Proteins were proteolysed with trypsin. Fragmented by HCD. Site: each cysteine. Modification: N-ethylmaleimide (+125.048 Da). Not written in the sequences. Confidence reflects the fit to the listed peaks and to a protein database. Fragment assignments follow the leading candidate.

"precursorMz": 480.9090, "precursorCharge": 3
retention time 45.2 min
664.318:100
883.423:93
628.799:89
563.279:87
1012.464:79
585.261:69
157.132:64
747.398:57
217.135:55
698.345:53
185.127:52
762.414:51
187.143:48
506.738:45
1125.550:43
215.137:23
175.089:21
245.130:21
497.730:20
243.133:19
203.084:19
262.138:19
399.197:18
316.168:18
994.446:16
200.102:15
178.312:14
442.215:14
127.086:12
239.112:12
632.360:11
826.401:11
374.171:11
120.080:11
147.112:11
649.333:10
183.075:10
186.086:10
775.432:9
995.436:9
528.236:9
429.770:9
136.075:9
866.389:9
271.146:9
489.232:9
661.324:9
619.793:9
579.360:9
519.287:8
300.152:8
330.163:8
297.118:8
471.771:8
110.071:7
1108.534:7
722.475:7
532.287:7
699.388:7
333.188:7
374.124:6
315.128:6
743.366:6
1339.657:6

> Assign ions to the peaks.
y1 at 147.112, y2 at 262.138, y3 at 399.197, y3^2 at 200.102, y4 at 528.236, y5 at 585.261, y6 at 698.345, y7 at 826.401, y8 at 883.423, y8^2 at 442.215, y9 at 1012.464, y9^2 at 506.738, y10 at 1125.550, y10^2 at 563.279, y11^2 at 628.799, y12^2 at 664.318, b2 at 185.127, b3 at 316.168, b7 at 743.366, y8-NH3 at 866.389, y9-H2O at 994.446, y9-NH3 at 995.436, y9-H2O^2 at 497.730, y10-NH3 at 1108.534, y11-H2O^2 at 619.793, a2 at 157.132, internal-AM-CO at 175.089, internal-GQ at 186.086, internal-AM at 203.084, internal-LE-CO at 215.137, internal-ML-CO at 217.135, internal-LE at 243.133, internal-ML at 245.130, internal-EGQ-H2O at 297.118, internal-LEG at 300.152, internal-EGQ at 315.128, internal-MLE at 374.171, imm. H at 110.071

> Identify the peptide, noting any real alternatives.
IAMLEGQLGEHDK
Reliability: firm, 99%

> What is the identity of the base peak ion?
At m/z 664.318 the ion is y12^2, which denotes the last 12 residues (AMLEGQLGEHDK), charge 2+.

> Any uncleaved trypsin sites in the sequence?
Missed sites: 0.